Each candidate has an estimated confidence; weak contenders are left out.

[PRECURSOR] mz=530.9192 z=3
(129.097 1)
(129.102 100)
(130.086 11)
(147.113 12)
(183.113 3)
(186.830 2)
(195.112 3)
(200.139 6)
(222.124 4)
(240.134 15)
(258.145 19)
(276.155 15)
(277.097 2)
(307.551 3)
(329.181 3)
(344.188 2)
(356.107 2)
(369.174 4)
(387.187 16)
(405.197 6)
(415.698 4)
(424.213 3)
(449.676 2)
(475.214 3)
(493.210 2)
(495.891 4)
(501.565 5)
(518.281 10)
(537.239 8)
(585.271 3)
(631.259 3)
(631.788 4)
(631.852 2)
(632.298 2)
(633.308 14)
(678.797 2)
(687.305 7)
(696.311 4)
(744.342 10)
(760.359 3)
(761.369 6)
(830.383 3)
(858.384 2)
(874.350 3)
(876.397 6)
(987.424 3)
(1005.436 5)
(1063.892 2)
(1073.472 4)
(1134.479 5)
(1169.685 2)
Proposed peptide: AKEKEEDQDLEEK
Assignment confidence: very high
Other possibilities: none
Share of listed intensity explained: 80%
Cleavages seen: 12 of 12
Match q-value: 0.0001
Protein match: Nucleolar protein 14 (AXG93_777s1130, A0A176VRH7)
Residues: 220-232
Species: Marchantia polymorpha
Measured neutral mass: 1589.736 Da
Order not shown by the fragments: none
Peak identities: y(1)-H2O (129.102), y(1)-NH3 (130.086), y(1) (147.113), b(2)-NH3 (183.113), b(2) (200.139), y(2)-H2O (258.145), y(2) (276.155), b(3) (329.181), y(3)-H2O (387.187), y(3) (405.197), b(7)++ (415.698), y(4) (518.281), b(9)++ (537.239), b(10)-NH3++ (585.271), y(10)++ (631.788), y(5) (633.308), y(11)-H2O++ (687.305), y(11)++ (696.311), y(6)-NH3 (744.342), y(12)++ (760.359), y(6) (761.369), b(7) (830.383), y(7)-H2O (858.384), y(7) (876.397), y(8)-H2O (987.424), y(8) (1005.436), b(9) (1073.472), y(9) (1134.479)

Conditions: This one is from Marchantia polymorpha. The proteins were cleaved with trypsin. The fragmentation method was HCD, and the measurements were made on Orbitrap Exploris 480.